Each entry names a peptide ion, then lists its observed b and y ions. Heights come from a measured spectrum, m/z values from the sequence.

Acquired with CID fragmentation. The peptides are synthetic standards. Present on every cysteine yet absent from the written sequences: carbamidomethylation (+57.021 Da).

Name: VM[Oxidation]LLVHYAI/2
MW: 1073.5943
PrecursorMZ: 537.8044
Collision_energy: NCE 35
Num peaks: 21
203.139 4 y2
247.111 22 b2
252.134 1 y4^2+
355.207 9 b6^2+
358.211 13 y6^2+
360.195 25 b3
366.202 7 y3
414.753 1 y7^2+
436.739 43 b7^2+
472.257 100 b8^2+
473.279 58 b4
488.270 10 y8^2+
503.261 25 y4
572.348 11 b5
602.330 21 y5
709.407 17 b6
715.414 39 y6
828.498 73 y7
872.470 13 b7
943.507 25 b8
975.533 4 y8

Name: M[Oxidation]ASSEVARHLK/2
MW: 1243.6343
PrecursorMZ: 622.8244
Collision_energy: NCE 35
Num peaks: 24
219.080 10 b2
260.197 10 y2
306.112 4 b3
362.235 1 y6^2+
393.144 2 b4
397.256 12 y3
424.700 1 b8^2+
426.756 2 y7^2+
470.272 7 y8^2+
493.230 72 b9^2+
513.788 21 y9^2+
522.186 6 b5
549.307 4 y10^2+
549.772 100 b10^2+
553.357 17 y4
692.292 4 b7
723.462 18 y6
848.393 18 b8
852.505 10 y7
939.537 14 y8
985.452 26 b9
1026.569 13 y9
1097.606 2 y10
1098.536 15 b10

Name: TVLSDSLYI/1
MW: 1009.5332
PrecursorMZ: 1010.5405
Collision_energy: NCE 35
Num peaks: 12
295.165 1 y2
314.207 1 b3
401.239 2 b4
408.249 1 y3
495.281 1 y4
516.266 10 b5
603.298 12 b6
610.308 1 y5
697.340 7 y6
716.383 52 b7
810.424 16 y7
879.446 100 b8

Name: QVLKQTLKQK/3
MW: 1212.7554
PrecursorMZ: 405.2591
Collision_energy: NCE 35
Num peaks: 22
138.089 1 y2^2+
147.113 18 y1
202.137 1 y3^2+
228.134 8 b2
235.160 4 b4^2+
275.171 4 y2
299.190 1 b5^2+
309.203 4 y5^2+
341.218 13 b3
373.232 17 y6^2+
403.266 2 y3
437.279 14 y7^2+
470.303 3 b8^2+
493.821 83 y8^2+
516.350 11 y4
534.332 100 b9^2+
543.356 66 y9^2+
617.398 8 y5
698.420 1 b6
745.457 2 y6
811.504 1 b7
939.599 1 b8

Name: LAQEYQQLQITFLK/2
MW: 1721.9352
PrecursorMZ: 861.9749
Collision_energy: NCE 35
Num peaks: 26
260.197 7 y2
313.187 7 b3
407.265 40 y3
442.230 17 b4
508.313 100 y4
605.293 26 b5
621.397 57 y5
641.364 2 y10^2+
705.885 2 y11^2+
733.352 27 b6
749.456 76 y6
769.914 45 y12^2+
805.433 12 y13^2+
862.540 1 y7
974.494 43 b8
990.598 73 y8
1102.553 42 b9
1118.657 99 y9
1215.637 80 b10
1281.720 75 y10
1316.684 37 b11
1410.763 39 y11
1463.753 11 b12
1538.821 2 y12
1576.837 19 b13
1609.858 1 y13

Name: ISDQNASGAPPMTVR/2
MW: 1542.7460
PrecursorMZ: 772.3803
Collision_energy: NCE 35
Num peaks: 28
274.187 1 y2
316.150 1 b3
375.235 5 y3
386.213 1 y7^2+
444.209 2 b4
458.239 1 y9^2+
506.276 1 y4
558.252 3 b5
603.328 4 y5
614.809 2 y12^2+
629.289 6 b6
672.322 4 y13^2+
700.381 100 y6
715.838 5 y14^2+
716.321 7 b7
828.440 25 y8
844.380 32 b9
915.472 20 y9
941.432 2 b10
986.509 6 y10
1038.485 1 b11
1100.552 5 y11
1169.526 4 b12
1228.610 1 y12
1270.573 2 b13
1343.637 1 y13
1369.642 3 b14
1430.669 1 y14

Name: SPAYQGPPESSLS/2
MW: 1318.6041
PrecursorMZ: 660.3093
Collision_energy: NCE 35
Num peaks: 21
219.134 7 y2
256.129 8 b3
306.166 4 y3
393.198 12 y4
419.193 43 b4
522.241 5 y5
547.251 100 b5
604.273 33 b6
619.293 12 y6
701.325 5 b7
716.346 30 y7
773.368 96 y8
798.378 4 b8
901.426 56 y9
927.421 43 b9
1014.453 25 b10
1064.490 18 y10
1101.485 84 b11
1135.527 1 y11
1214.569 3 b12
1232.579 1 y12

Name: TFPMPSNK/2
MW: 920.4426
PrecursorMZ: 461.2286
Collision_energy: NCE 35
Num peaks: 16
147.113 1 y1
223.124 1 y4^2+
249.123 33 b2
261.156 1 y2
337.171 64 y6^2+
346.176 4 b3
348.188 1 y3
410.705 1 y7^2+
445.241 3 y4
477.217 1 b4
574.269 2 b5
576.281 1 y5
661.301 1 b6
673.334 100 y6
775.344 1 b7
820.402 1 y7

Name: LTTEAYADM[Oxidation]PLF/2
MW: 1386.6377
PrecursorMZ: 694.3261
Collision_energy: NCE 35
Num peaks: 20
215.139 1 b2
279.170 1 y2
316.187 1 b3
376.223 26 y3
445.229 4 b4
516.266 15 b5
523.258 13 y4
638.285 18 y5
679.330 100 b6
709.323 92 y6
750.367 15 b7
865.394 16 b8
872.386 23 y7
943.423 7 y8
1012.429 34 b9
1072.466 3 y9
1109.482 2 b10
1173.513 1 y10
1222.566 12 b11
1274.561 1 y11

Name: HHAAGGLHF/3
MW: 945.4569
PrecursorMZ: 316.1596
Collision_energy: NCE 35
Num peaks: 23
138.066 1 b2^2+
166.086 30 y1
173.585 21 b3^2+
209.103 54 b4^2+
237.129 8 y4^2+
237.614 100 b5^2+
265.640 19 y5^2+
275.125 34 b2
301.158 15 y6^2+
322.667 4 b7^2+
336.677 8 y7^2+
346.162 38 b3
391.196 60 b8^2+
405.206 1 y8^2+
416.229 4 y3
417.199 21 b4
473.251 10 y4
474.221 5 b5
530.272 95 y5
531.242 24 b6
601.309 6 y6
644.326 3 b7
672.346 1 y7

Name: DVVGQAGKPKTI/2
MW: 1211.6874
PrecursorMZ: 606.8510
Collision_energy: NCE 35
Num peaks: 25
215.103 39 b2
233.150 13 y2
314.171 18 b3
357.729 1 y7^2+
361.245 4 y3
371.193 11 b4
421.758 4 y8^2+
450.269 38 y9^2+
458.297 72 y4
490.780 24 b10^2+
499.803 100 y10^2+
541.304 85 b11^2+
549.338 16 y11^2+
570.288 38 b6
586.392 12 y5
627.310 11 b7
643.414 69 y6
714.451 65 y7
755.405 25 b8
842.509 13 y8
852.457 3 b9
899.531 61 y9
980.552 45 b10
998.599 13 y10
1081.600 1 b11